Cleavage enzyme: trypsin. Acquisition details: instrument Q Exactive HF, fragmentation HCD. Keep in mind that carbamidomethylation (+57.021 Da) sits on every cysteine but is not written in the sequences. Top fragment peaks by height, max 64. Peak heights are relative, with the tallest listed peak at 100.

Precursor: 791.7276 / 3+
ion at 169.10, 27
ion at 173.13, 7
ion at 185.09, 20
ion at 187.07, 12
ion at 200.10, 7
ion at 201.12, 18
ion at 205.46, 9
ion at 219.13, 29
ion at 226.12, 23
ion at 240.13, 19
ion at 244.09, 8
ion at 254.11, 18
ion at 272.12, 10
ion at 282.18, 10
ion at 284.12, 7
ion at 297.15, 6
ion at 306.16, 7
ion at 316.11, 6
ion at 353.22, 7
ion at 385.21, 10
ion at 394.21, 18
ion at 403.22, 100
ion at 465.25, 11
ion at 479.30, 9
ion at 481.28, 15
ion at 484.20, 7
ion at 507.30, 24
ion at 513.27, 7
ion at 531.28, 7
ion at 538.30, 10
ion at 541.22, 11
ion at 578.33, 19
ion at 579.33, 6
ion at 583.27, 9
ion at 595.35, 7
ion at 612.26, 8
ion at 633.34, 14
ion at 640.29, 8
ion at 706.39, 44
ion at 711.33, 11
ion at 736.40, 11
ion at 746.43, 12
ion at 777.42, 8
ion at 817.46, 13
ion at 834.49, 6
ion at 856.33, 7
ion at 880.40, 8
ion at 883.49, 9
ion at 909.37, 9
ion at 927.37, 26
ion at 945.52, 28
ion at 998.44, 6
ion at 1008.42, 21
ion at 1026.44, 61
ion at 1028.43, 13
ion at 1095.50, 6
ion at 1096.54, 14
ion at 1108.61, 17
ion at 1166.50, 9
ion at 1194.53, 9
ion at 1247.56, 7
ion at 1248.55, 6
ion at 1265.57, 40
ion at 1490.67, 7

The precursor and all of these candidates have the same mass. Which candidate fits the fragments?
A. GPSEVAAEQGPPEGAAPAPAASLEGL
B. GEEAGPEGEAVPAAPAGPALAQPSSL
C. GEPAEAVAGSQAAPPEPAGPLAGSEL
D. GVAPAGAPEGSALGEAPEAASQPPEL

Answer: B

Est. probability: 0.99
Ions assigned: 169.10 (PA internal), 185.09 (PS internal), 187.07 (b(2)), 200.10 (AQ internal), 201.12 (y(2)-H2O), 219.13 (y(2)), 226.12 (QP internal), 240.13 (PAA internal), 254.11 (PSS-H2O internal), 272.12 (PSS internal), 282.18 (PAL internal), 284.12 (GPE internal), 297.15 (AQP internal), 306.16 (y(3)), 316.11 (b(3)), 353.22 (PALA internal), 385.21 (y(4)-H2O), 394.21 (PAGPA internal), 403.22 (y(4)), 465.25 (PAAPAG internal), 481.28 (PALAQ internal), 484.20 (PEGEA internal), 507.30 (PAGPAL internal), 513.27 (y(5)-H2O), 531.28 (y(5)), 541.22 (b(6)), 578.33 (PALAQP internal), 856.33 (b(9)), 883.49 (y(9)), 909.37 (b(10)-H2O), 927.37 (b(10)), 998.44 (a(11)), 1008.42 (b(11)-H2O), 1026.44 (b(11)), 1108.61 (y(12)), 1194.53 (b(13)), 1247.56 (b(14)-H2O), 1265.57 (b(14)), 1490.67 (b(17))